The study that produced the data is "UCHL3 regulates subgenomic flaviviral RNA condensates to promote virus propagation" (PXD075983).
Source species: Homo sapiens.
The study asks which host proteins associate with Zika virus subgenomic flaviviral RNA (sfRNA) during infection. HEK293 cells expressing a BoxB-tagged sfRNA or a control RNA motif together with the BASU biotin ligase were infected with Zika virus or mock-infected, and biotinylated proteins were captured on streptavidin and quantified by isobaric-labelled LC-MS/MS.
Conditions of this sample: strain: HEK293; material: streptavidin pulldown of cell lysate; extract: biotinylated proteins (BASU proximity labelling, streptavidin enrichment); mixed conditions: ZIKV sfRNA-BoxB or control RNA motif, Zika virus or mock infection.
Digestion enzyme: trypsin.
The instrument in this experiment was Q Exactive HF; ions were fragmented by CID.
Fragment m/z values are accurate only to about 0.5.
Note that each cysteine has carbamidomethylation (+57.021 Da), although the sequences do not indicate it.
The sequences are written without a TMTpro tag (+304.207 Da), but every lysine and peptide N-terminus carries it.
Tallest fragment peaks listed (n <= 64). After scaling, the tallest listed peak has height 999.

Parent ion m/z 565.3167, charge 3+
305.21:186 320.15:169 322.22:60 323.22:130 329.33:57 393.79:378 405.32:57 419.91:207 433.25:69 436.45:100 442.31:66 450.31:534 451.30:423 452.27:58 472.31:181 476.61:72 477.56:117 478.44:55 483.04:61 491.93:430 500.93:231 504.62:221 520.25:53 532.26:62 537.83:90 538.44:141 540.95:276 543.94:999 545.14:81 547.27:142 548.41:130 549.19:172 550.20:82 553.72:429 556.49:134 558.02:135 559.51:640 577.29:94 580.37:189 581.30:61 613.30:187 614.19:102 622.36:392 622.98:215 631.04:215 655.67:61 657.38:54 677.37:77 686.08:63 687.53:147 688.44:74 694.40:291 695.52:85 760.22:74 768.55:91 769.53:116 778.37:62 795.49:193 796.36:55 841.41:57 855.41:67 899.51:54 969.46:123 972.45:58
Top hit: HSQELTNEK
Posterior probability: 99%
Could also be: none
Modified residues: only the fixed ones
Molecular formula: C60[13C]14H122N16[15N]4O24
Monoisotopic mass: 1692.9292 Da
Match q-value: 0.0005
Protein: Spindle assembly abnormal protein 6 homolog (SASS6, Q6UVJ0)
Location: 210-218
Precursor neutral mass: 1692.928 Da
Order not shown by the fragments: S2-Q3
Fragment matches:
305.21 186 n/a
320.15 169 n/a
322.22 60 n/a
323.22 130 n/a
329.33 57 b3^2+
393.79 378 b4^2+
405.32 57 n/a
419.91 207 n/a
433.25 69 y1-H2O
436.45 100 n/a
442.31 66 b1
450.31 534 b5^2+
451.30 423 n/a
452.27 58 n/a
472.31 181 n/a
476.61 72 n/a
477.56 117 n/a
478.44 55 n/a
483.04 61 n/a
491.93 430 b6-H2O^2+
500.93 231 b6^2+
504.62 221 n/a
520.25 53 n/a
532.26 62 n/a
537.83 90 n/a
538.44 141 n/a
540.95 276 n/a
543.94 999 n/a
545.14 81 n/a
547.27 142 n/a
548.41 130 n/a
549.19 172 n/a
550.20 82 n/a
553.72 429 n/a
556.49 134 n/a
558.02 135 b7^2+
559.51 640 precursor-H2O^3+
577.29 94 n/a
580.37 189 y2
581.30 61 y2 isotope
613.30 187 b8-H2O^2+
614.19 102 n/a
622.36 392 b8^2+
622.98 215 n/a
631.04 215 n/a
655.67 61 n/a
657.38 54 b3
677.37 77 y3-NH3
686.08 63 n/a
687.53 147 n/a
688.44 74 n/a
694.40 291 y3
695.52 85 y3 isotope
760.22 74 n/a
768.55 91 n/a
769.53 116 n/a
778.37 62 n/a
795.49 193 y4
796.36 55 y4 isotope
841.41 57 n/a
855.41 67 n/a
899.51 54 b5
969.46 123 n/a
972.45 58 n/a